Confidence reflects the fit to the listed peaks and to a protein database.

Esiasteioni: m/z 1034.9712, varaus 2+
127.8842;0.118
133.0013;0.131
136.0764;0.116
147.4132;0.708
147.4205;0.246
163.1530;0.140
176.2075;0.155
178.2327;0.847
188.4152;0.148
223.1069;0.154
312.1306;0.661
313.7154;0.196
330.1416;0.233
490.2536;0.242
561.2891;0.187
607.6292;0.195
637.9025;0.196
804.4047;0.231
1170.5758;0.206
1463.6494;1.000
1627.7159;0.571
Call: GGQSIYGPEFDDEIAN(deam)DLK
Estimated confidence: 55%
Also possible: none found
Peak annotations:
1463.6494  y_13
312.1306  b_4-H2O
490.2536  y_4
330.1416  b_4
561.2891  y_5
136.0764  imm(Y)

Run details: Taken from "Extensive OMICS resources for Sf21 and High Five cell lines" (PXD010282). The study covers Spodoptera frugiperda and Trichoplusia ni. Experimental condition: strain: High Five; material: cells; extract: tryptic peptides, high pH reversed-phase prefractionated; method: MaxQuant Andromeda peak list, HCD FTMS. Enzyme used for proteolysis: trypsin. Where isotope peaks gave a fragment's charge, it was converted to its singly charged m/z.